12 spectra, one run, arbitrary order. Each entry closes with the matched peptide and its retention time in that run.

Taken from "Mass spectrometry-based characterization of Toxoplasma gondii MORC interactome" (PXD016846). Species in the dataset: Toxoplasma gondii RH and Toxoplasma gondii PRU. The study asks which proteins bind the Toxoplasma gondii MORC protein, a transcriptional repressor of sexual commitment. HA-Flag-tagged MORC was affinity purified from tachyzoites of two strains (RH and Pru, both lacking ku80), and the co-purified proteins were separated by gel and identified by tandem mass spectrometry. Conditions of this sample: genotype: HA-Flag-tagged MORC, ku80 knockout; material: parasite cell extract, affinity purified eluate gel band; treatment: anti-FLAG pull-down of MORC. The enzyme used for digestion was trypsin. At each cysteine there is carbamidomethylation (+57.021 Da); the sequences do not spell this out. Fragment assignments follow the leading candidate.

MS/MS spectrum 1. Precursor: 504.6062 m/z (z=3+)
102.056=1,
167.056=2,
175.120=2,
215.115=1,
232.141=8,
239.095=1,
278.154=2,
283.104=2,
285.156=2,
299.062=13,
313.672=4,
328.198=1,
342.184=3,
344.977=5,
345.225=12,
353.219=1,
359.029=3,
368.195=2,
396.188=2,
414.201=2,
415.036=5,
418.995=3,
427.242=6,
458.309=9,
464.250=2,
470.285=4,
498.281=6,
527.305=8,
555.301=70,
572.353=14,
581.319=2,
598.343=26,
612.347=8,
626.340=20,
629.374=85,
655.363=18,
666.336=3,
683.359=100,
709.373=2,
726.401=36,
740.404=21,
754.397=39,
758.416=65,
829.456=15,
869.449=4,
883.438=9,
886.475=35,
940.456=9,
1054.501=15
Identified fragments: y1 175.120, y2 232.141, y3 345.225, y4 458.309, y5 572.353, y6 629.374, y7 758.416, y8 829.456, y9 886.475, b5 427.242, b6 498.281, b7 555.301, b7²⁺ 278.154, b8 626.340, b8²⁺ 313.672, b9 683.359, b9²⁺ 342.184, b10 754.397, b11 883.438, b12 940.456, b13 1054.501, y2-NH3 215.115, y3-NH3 328.198, y6-NH3 612.347, y7-H2O 740.404, y9-NH3 869.449, b9-NH3 666.336, a6 470.285, a7 527.305, a8 598.343, a9 655.363, a10 726.401, internal-GNL 285.156, internal-EGNL 414.201, Imm-E 102.056
Putative peptide: RGVGGAGAGAEGNLIGR
Probability: 99%
Next best: none
Eluted at 12.9 min

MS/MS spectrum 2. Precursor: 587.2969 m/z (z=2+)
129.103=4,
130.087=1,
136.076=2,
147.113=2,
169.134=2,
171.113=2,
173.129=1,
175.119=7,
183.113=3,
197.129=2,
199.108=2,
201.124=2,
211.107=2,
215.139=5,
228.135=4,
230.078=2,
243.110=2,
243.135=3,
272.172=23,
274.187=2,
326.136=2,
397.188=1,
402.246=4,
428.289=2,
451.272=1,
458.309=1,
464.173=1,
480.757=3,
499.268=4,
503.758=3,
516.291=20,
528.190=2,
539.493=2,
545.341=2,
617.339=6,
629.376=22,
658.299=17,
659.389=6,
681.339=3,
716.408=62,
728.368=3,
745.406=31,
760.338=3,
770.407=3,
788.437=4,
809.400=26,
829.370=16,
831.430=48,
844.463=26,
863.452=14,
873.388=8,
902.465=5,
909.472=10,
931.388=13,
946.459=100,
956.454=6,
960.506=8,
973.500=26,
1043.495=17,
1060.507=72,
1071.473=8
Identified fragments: y1 175.119, y2 274.187, y3 402.246, y4 516.291, y5 629.376, y6 716.408, y7 831.430, y8 946.459, y9 1060.507, b2 228.135, b6 658.299, y4-NH3 499.268, b2-NH3 211.107, b3-NH3 326.136, b5-NH3 528.190, internal-SL-CO 173.129, internal-SL-H2O 183.113, internal-SL 201.124, internal-ND 230.078, internal-NQ 243.110
Putative peptide: LNDDSLNQVR
Probability: 99%
Next best: none
Eluted at 13.5 min

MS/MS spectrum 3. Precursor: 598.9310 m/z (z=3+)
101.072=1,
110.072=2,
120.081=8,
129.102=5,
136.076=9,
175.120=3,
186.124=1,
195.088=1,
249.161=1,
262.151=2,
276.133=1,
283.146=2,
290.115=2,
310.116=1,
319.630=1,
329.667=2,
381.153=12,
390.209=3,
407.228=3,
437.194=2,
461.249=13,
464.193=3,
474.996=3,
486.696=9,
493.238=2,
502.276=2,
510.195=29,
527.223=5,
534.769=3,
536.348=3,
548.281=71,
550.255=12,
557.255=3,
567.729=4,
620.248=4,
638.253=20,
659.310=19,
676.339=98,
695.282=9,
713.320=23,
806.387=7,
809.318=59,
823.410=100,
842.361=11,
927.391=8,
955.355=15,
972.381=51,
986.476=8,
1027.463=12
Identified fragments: y1 175.120, y2 262.151, y3 390.209, y4 461.249, y5 548.281, y6 676.339, y7 823.410, y8 986.476, b2 195.088, b3 310.116, b4 381.153, b5 510.195, b6 638.253, b6²⁺ 319.630, b7 695.282, b8 809.318, b9 972.381, b9²⁺ 486.696, y6-NH3 659.310, y6-H2O²⁺ 329.667, y7-NH3 806.387, b6-H2O 620.248, b9-NH3 955.355, internal-FQ 276.133, Imm-Q 101.072, Imm-H 110.072, Imm-F 120.081, Imm-Y 136.076
Putative peptide: HGDAEQGNYFQSAQSR
Probability: 99%
Next best: none
Eluted at 12.3 min

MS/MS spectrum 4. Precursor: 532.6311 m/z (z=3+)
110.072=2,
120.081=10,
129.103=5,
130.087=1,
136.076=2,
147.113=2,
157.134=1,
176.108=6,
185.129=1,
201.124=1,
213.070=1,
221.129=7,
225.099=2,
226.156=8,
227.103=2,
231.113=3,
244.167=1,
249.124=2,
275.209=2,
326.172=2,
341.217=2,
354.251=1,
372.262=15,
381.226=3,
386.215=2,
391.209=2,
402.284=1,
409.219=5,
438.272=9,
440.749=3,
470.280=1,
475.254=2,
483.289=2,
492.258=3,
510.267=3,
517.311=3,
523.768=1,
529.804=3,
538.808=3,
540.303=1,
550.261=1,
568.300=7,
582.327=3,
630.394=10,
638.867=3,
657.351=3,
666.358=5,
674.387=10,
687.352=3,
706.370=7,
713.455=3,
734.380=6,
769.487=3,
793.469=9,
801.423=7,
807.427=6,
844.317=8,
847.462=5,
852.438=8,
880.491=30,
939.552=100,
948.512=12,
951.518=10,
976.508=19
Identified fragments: y1 147.113, y2 275.209, y3 372.262, y6 713.455, y8 939.552, y8²⁺ 470.280, y9²⁺ 538.808, y10²⁺ 582.327, y11²⁺ 638.867, y12²⁺ 674.387, b2 249.124, y1-H2O 129.103, y1-NH3 130.087, y3-H2O 354.251, y4-H2O 483.289, y9-H2O²⁺ 529.804, b2-H2O 231.113, a2 221.129, internal-LS 201.124, internal-SH 225.099, internal-PK 226.156, internal-PE 227.103, internal-PEV 326.172, internal-ALSH 409.219, internal-PEVLE 568.300, Imm-H 110.072, Imm-F 120.081
Putative peptide: FTALSHPEVLEPKK
Probability: 99%
Next best: none
Probably mixed in: LASYLDKVR, charge 2, m/z 532.81; its peaks: b2 185.129, y3 402.284, y4 517.311, y5 630.394, y7 880.491
Eluted at 14.1 min

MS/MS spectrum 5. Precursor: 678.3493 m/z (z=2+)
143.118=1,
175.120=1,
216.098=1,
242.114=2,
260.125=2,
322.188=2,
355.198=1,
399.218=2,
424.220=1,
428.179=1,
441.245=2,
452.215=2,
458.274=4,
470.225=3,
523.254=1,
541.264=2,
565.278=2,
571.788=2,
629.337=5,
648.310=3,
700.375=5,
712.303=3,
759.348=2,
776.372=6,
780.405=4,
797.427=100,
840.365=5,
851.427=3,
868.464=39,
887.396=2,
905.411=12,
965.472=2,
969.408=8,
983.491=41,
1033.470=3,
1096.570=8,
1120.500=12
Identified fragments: y1 175.120, y4 458.274, y6 629.337, y7 700.375, y8 797.427, y8²⁺ 399.218, y9 868.464, y10 983.491, y11 1096.570, b3 260.125, y4-NH3 441.245, y8-NH3 780.405, b3-H2O 242.114, b4-H2O 355.198, b5-H2O 470.225, b6-H2O 541.264
Putative peptide: TGTLDAPAGNPSVR
Probability: 99%
Next best: none
Eluted at 13.1 min

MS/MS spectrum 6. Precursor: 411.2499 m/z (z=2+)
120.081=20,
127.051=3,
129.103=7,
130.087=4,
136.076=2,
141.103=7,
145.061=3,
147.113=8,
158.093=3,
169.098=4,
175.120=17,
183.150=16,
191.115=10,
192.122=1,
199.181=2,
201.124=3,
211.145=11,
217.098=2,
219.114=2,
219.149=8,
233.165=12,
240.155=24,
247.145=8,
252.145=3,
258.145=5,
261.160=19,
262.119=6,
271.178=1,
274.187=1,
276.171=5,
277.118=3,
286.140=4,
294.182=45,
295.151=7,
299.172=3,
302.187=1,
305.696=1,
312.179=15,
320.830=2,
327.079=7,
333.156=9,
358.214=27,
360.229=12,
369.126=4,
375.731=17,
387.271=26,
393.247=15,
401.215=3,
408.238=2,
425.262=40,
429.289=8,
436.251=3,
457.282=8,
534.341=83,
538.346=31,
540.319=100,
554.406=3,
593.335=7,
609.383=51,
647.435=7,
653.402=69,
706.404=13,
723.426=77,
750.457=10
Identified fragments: y1 147.113, y2 294.182, y3 393.247, y4 540.319, y5 653.402, y6 750.457, y6²⁺ 375.731, b2 169.098, y1-H2O 129.103, y1-NH3 130.087, y2-H2O 276.171, a2 141.103, internal-PIF 358.214, internal-IFV 360.229, internal-PIFV 457.282, Imm-F 120.081
Putative peptide: APIFVFK
Probability: 99%
Next best: none
Eluted at 19.7 min

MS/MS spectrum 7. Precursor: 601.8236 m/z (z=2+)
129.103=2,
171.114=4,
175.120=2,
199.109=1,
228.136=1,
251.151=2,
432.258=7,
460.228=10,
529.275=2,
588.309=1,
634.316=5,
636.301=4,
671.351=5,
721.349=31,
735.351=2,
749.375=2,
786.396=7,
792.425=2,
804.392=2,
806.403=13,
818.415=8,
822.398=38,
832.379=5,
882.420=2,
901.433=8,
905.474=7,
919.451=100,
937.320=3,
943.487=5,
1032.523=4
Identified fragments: y1 175.120, y4 432.258, y6 634.316, y7 721.349, y8 822.398, y9 919.451, y9²⁺ 460.228, y10 1032.523, b2 171.114, y5-H2O 529.275, y8-H2O 804.392, y9-H2O 901.433, internal-PT 199.109
Putative peptide: VALPTSSDSAVR
Probability: 99%
Next best: none
Eluted at 14.2 min

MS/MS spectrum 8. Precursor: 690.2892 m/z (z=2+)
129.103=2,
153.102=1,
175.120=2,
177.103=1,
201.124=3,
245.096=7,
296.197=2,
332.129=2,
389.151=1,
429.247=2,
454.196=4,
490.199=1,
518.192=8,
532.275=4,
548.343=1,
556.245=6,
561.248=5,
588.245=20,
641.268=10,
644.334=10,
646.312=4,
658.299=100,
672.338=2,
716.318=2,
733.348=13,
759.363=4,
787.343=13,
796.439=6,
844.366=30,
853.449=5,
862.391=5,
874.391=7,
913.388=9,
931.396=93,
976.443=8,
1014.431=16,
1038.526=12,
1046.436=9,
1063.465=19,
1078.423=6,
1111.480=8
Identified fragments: y1 175.120, y4 561.248, y5 658.299, y6 787.343, y7 844.366, y8 931.396, y9 1078.423, y10²⁺ 588.245, y5-NH3 641.268, y8-H2O 913.388, y9-CH4SO 1014.431, y10-CH4SO 1111.480, y10-CH4SO²⁺ 556.245, a2 177.103, internal-PM[Oxidation] 245.096, internal-PM[Oxidation]S 332.129, internal-PM[Oxidation]SG 389.151, internal-PM[Oxidation]SGE 518.192
Putative peptide: GFPM[Oxidation]SGEPPCER
Probability: 99%
Next best: none
Eluted at 13.1 min

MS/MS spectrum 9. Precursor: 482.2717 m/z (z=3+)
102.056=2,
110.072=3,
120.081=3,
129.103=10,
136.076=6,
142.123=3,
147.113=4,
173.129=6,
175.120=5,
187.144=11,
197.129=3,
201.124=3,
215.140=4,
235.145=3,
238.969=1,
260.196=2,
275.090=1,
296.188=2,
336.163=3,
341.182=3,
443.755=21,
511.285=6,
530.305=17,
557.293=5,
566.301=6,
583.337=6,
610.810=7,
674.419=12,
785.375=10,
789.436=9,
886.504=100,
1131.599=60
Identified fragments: y1 147.113, y2 260.196, y6 674.419, y7 789.436, y8 886.504, y8²⁺ 443.755, y11 1131.599, y11²⁺ 566.301, b2 215.140, y1-H2O 129.103, y4-NH3²⁺ 201.124, y11-H2O²⁺ 557.293, b2-H2O 197.129, a2 187.144, internal-PDK 341.182
Putative peptide: ITVSGTPDKQASLK
Probability: 99%
Next best: none
Eluted at 12.0 min

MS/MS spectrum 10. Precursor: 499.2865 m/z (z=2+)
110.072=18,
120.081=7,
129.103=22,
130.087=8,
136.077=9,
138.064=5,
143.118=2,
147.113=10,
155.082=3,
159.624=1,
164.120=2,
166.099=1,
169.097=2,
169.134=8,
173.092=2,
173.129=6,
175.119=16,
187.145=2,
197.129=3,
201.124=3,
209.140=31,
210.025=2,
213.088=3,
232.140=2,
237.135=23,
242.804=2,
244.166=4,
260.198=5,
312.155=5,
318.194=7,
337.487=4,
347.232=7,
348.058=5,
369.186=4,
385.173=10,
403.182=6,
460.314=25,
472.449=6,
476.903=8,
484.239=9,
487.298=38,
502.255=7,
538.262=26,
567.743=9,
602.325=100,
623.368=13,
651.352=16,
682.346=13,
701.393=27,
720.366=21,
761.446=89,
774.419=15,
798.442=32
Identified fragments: y1 147.113, y2 260.198, y3 347.232, y4 460.314, y7 761.446, b2 237.135, b5 538.262, b6 651.352, y1-H2O 129.103, y1-NH3 130.087, b3-H2O 318.194, b7-H2O 720.366, a2 209.140, internal-LS-CO 173.129, internal-LS 201.124, internal-SDLS 403.182, Imm-H 110.072
Putative peptide: HVVSDLSLK
Probability: 99%
Next best: none
Eluted at 13.1 min

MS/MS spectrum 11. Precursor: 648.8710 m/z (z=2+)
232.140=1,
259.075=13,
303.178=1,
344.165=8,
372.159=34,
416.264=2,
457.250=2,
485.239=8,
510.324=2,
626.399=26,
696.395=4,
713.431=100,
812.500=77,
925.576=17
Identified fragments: y2 232.140, y3 303.178, y4 416.264, y6 626.399, y7 713.431, y8 812.500, y9 925.576, b2 259.075, b3 372.159, b4 485.239, a3 344.165, a4 457.250
Putative peptide: [Gln->pyro-Glu]-QM[Oxidation]LLVSPLLAGR
Probability: 99%
Next best: none
Eluted at 25.9 min

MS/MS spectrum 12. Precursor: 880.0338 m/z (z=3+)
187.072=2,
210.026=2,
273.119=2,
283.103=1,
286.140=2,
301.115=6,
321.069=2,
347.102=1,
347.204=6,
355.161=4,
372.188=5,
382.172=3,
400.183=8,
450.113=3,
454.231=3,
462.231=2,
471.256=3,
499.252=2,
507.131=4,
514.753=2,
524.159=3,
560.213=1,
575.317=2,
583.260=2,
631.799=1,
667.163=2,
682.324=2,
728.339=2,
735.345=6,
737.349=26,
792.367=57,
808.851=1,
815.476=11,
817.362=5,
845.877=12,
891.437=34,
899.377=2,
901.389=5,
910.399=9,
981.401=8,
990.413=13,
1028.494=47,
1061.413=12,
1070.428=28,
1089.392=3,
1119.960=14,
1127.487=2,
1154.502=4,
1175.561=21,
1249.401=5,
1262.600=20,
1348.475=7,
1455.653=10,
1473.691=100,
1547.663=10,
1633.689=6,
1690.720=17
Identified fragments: y3 347.204, y4 462.231, y5 575.317, y6 735.345, y7 792.367, y8 891.437, y9 1028.494, y9²⁺ 514.753, y10 1175.561, y11 1262.600, y11²⁺ 631.799, y13 1473.691, y13²⁺ 737.349, y14²⁺ 817.362, y15²⁺ 845.877, y16²⁺ 910.399, y17²⁺ 990.413, y18²⁺ 1070.428, y19²⁺ 1119.960, b4 301.115, b5 400.183, b6 499.252, y13-H2O²⁺ 728.339, y14-NH3²⁺ 808.851, y16-H2O²⁺ 901.389, y17-H2O²⁺ 981.401, y18-H2O²⁺ 1061.413, b4-H2O 283.103, b5-H2O 382.172, a4 273.119, a5 372.188, a6 471.256, internal-GE 187.072, internal-GEV 286.140, internal-CC 321.069, internal-CEG 347.102, internal-CCE 450.113, internal-CCEG 507.131, internal-PNSFH 583.260
Putative peptide: GGGEVVCCEGCPNSFHVGCLDTAR
Probability: 99%
Next best: none
Eluted at 16.7 min